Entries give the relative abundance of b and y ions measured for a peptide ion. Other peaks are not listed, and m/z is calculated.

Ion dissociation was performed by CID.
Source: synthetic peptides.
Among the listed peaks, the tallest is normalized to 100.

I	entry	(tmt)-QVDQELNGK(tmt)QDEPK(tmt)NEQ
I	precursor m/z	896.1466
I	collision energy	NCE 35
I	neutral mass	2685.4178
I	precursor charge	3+
#Ion m/z	Relative %	label
358.229	11	b1
457.297	8	b2
572.324	61	b3
700.383	6	b4
735.919	15	b9^2+
747.420	3	y4
787.433	8	y9^2+
799.949	12	b10^2+
815.944	46	y10^2+
829.425	20	b5
844.473	57	y5
857.462	100	b11^2+
872.965	11	y11^2+
921.984	31	b12^2+
929.507	2	y12^2+
942.509	8	b6
970.510	2	b13^2+
973.515	57	y6
994.028	3	y13^2+
1056.552	10	b7
1058.058	55	y14^2+
1088.542	8	y7
1113.574	4	b8
1115.571	16	y15^2+
1165.105	10	y16^2+
1216.601	6	y8
1270.682	2	b16^2+
1713.917	3	b11
1842.960	1	b12
END

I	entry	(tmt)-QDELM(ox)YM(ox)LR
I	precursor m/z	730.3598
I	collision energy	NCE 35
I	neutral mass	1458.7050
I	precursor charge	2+
#Ion m/z	Relative %	label
288.203	4	y2
358.229	15	b1
435.238	2	y3
473.256	100	b2
551.749	1	y8^2+
598.302	6	y4
602.298	32	b3
715.382	14	b4
745.337	4	y5
858.421	20	y6
862.418	18	b5
987.464	59	y7
1025.481	11	b6
1102.491	13	y8
1172.516	8	b7
1285.601	9	b8
END

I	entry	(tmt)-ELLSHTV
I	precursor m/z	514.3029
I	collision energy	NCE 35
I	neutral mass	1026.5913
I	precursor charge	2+
#Ion m/z	Relative %	label
219.134	5	y2
356.193	2	y3
359.213	1	b1
405.240	33	b5^2+
443.225	4	y4
455.763	100	b6^2+
472.297	4	b2
585.381	6	b3
672.413	14	b4
809.472	9	b5
END

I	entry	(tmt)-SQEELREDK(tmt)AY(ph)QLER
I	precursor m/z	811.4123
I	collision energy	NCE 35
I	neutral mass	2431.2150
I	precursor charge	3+
#Ion m/z	Relative %	label
317.202	3	b1
417.246	2	y3
430.189	2	y6^2+
445.261	3	b2
486.769	6	b6^2+
545.304	3	y4
551.291	5	b7^2+
574.303	12	b3
608.804	100	b8^2+
666.332	7	y8^2+
703.346	38	b4
730.853	4	y9^2+
787.433	11	b9^2+
788.334	6	y5
816.430	32	b5
822.951	2	b10^2+
859.371	4	y6
865.445	29	y11^2+
929.967	4	y12^2+
944.466	2	b11^2+
972.531	2	b6
994.488	2	y13^2+
1008.496	5	b12^2+
1058.517	4	y14^2+
1065.038	5	b13^2+
1101.574	7	b7
1129.559	19	b14^2+
1216.629	33	y7
1331.656	2	y8
END

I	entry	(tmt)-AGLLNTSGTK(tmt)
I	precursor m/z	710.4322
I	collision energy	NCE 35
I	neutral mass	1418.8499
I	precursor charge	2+
#Ion m/z	Relative %	label
301.207	20	b1
358.229	30	b2
376.276	49	y1
471.313	67	b3
477.323	10	y2
531.821	3	y8^2+
534.345	31	y3
560.332	3	y9^2+
584.397	64	b4
621.377	72	y4
698.440	33	b5
722.425	38	y5
799.488	30	b6
836.468	75	y6
886.520	16	b7
943.541	8	b8
949.552	100	y7
1044.589	26	b9
1062.636	54	y8
1119.657	41	y9
END

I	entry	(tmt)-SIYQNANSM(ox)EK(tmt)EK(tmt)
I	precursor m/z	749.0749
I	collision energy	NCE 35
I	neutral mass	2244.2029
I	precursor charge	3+
#Ion m/z	Relative %	label
317.202	31	b1
376.276	44	y1
430.286	38	b2
431.792	100	y3^2+
496.313	31	y4^2+
505.318	25	y2
569.831	6	y5^2+
593.350	31	b3
613.347	25	y6^2+
670.368	31	y7^2+
705.887	25	y8^2+
762.908	12	y9^2+
826.938	31	y10^2+
835.451	31	b5
862.576	25	y3
870.953	25	b11^2+
906.488	25	b6
908.469	56	y11^2+
935.474	38	b12^2+
965.011	25	y12^2+
991.619	19	y4
1020.531	25	b7
1107.563	6	b8
1339.729	6	y7
1383.641	12	b10
END

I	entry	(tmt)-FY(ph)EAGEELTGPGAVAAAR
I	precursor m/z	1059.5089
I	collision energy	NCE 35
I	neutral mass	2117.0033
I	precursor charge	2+
#Ion m/z	Relative %	label
317.193	3	y3
377.239	15	b1
388.230	13	y4
487.299	16	y5
558.336	7	y6
615.357	5	y7
620.268	12	b2
621.328	4	y13^2+
685.357	2	y15^2+
712.410	47	y8
749.311	45	b3
749.878	9	y16^2+
769.432	100	y9
820.348	35	b4
870.479	73	y10
871.393	26	y17^2+
877.369	18	b5
983.563	69	y11
1006.412	82	b6
1112.606	50	y12
1135.455	67	b7
1241.648	10	y13
1248.539	47	b8
1298.670	45	y14
1349.586	7	b9
1369.707	47	y15
1406.608	14	b10
1498.750	13	y16
1503.661	1	b11
1560.682	4	b12
1631.719	11	b13
1730.788	14	b14
1741.779	13	y17
1801.825	7	b15
1872.862	7	b16
1943.899	13	b17
END

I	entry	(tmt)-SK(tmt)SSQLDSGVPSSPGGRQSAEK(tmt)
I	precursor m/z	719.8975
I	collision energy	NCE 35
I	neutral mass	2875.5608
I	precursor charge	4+
#Ion m/z	Relative %	label
376.276	10	y1
381.250	2	b3^2+
386.886	1	y9^3+
415.896	1	y10^3+
424.766	4	b4^2+
474.277	1	y6^2+
477.258	4	y12^3+
488.795	23	b5^2+
502.788	1	y7^2+
505.318	4	y2
531.299	5	y8^2+
545.337	16	b6^2+
576.355	4	y3
579.825	20	y9^2+
596.641	4	y16^3+
602.851	100	b7^2+
623.341	9	y10^2+
646.367	21	b8^2+
663.387	6	y4
666.857	15	y11^2+
674.460	53	b2
677.022	2	y18^3+
696.048	7	b17^3+
706.033	9	y19^3+
724.411	15	b10^2+
738.734	1	b18^3+
764.918	5	y13^2+
772.938	2	b11^2+
791.446	6	y5
793.428	10	y14^2+
834.438	6	b21^3+
836.944	34	y15^2+
848.524	1	b4
854.129	3	y21^3+
859.970	4	b13^2+
894.458	21	y16^2+
908.496	29	b14^2+
951.000	9	y17^2+
976.583	1	b5
1015.029	2	y18^2+
1058.545	1	y19^2+
1102.061	1	y20^2+
1158.643	1	y9
1204.694	1	b7
1348.747	1	b9
1429.760	1	y12
1447.816	4	b10
END

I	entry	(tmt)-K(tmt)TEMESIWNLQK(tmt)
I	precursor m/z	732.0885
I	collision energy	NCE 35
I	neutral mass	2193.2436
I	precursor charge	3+
#Ion m/z	Relative %	label
294.218	1	b1^2+
376.276	26	y1
409.263	12	b3^2+
459.274	3	y5^2+
474.783	6	b4^2+
504.334	45	y2
539.304	36	b5^2+
559.332	1	y7^2+
582.820	60	b6^2+
587.428	2	b1
617.418	36	y3
623.853	2	y8^2+
639.362	87	b7^2+
688.476	2	b2
689.374	2	y9^2+
732.402	1	b8^2+
789.424	100	b9^2+
817.518	2	b3
845.966	58	b10^2+
909.995	23	b11^2+
917.541	40	y5
948.559	2	b4
1030.625	3	y6
1077.601	4	b5
1117.657	5	y7
1164.633	5	b6
1246.699	1	y8
1277.718	11	b7
1377.740	1	y9
1463.797	2	b8
END

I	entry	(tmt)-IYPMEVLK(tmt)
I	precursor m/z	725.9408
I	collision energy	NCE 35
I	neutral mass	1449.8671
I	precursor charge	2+
#Ion m/z	Relative %	label
343.254	36	b1
376.276	22	y1
473.286	2	y6^2+
489.360	14	y2
506.318	53	b2
554.817	9	y7^2+
588.428	18	y3
603.370	4	b3
734.411	2	b4
848.511	7	y5
863.453	14	b5
945.564	100	y6
962.522	11	b6
1075.606	10	b7
1108.627	51	y7
END